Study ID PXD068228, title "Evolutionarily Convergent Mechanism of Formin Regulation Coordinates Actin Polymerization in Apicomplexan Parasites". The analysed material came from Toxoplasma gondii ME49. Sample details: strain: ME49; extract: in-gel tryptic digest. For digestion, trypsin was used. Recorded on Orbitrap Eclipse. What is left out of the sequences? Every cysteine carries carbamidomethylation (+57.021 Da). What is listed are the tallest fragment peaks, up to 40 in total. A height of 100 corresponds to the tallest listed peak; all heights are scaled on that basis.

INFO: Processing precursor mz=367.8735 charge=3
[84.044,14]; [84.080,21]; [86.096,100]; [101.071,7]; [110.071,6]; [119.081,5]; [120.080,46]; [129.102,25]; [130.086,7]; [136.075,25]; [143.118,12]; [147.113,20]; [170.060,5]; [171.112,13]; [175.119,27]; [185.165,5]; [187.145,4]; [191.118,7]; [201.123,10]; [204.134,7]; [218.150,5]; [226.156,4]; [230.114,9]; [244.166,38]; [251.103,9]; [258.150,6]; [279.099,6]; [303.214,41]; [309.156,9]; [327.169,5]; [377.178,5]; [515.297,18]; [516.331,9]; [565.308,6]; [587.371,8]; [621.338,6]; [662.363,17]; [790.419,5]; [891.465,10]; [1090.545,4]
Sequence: LPTQFPDKR
How sure: near certain, 99%
Competing matches: none in contention
Chemical formula: C50H80N14O14
Monoisotopic mass: 1100.5978 Da
Error: +0.7 ppm
Bonds covered: 6 of 8
Taxon: Toxoplasma gondii
Residues whose order the peaks leave open: L1-P2, P6-D7
Matched peaks: imm(L/I) at 86.096, imm(F) at 120.080, y2 at 303.214, y1 at 175.119, imm(K-NH3) at 84.080, y4 at 515.297, y5 at 662.363, imm(Q-NH3) at 84.044, y7 at 891.465, internal-PTQ-H2O at 309.156, internal-TQ at 230.114, imm(Q) at 101.071, y4++ at 258.150, y6 at 790.419, internal-PTQ at 327.169